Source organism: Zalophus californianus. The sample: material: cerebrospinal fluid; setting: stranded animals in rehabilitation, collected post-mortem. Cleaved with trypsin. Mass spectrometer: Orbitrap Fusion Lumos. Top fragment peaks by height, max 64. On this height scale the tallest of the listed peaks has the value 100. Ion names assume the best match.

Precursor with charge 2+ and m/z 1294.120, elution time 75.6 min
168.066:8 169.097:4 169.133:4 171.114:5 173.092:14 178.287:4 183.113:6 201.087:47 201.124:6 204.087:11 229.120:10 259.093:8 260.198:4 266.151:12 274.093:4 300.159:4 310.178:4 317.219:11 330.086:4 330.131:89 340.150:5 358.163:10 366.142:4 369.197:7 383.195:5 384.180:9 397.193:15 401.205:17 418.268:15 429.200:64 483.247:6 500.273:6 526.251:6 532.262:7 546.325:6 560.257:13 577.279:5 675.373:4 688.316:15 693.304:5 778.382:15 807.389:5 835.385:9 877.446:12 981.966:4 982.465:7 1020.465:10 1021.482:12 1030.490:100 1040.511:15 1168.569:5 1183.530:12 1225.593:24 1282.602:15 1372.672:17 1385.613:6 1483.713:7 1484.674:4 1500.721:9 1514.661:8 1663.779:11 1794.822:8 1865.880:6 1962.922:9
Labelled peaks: 260.198 [y2 +LK] | 317.219 [y3 +G] | 418.268 [y4 +T] | 546.325 [y5 +Q] | 675.373 [y6 +E] | 778.382 [y7 +C] | 877.446 [y8 +V] | 1040.511 [y9 +Y] | 1168.569 [y10 +Q] | 1225.593 [y11 +G] | 1372.672 [y12 +F] | 1500.721 [y13 +Q] | 1663.779 [y14 +Y] | 1794.822 [y15 +M] | 1865.880 [y16 +A] | 1962.922 [y17 +P] | 981.966 [y17^2] | 1030.490 [y18^2 +P] | 201.087 [b2 +AE] | 330.131 [b3 +E] | 429.200 [b4 +V] | 1483.713 [y13-NH3] | 1021.482 [y18-H2O^2] | 173.092 [a2] | 401.205 [a4] | 169.097 [int. PA] | 171.114 [int. GL] | 201.124 [int. EV-CO] | 229.120 [int. EV] | 259.093 [int. EE] | 266.151 [int. PPA] | 340.150 [int. EEV-H2O] | 358.163 [int. EEV] | 397.193 [int. PPAM] | 560.257 [int. PPAMY] | 688.316 [int. PPAMYQ] | 982.465 [y17^2+i]
Sequence: AEEVVPPAMYQFGQYVCEQTGLK [0.99]
Modified residues: none | Calculated mass: 2586.2134 Da | Bond coverage: 20 of 22 | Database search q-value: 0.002 | Neutral mass: 2586.225 Da | Order not fixed by the main ion series: A1-E2, L22-K23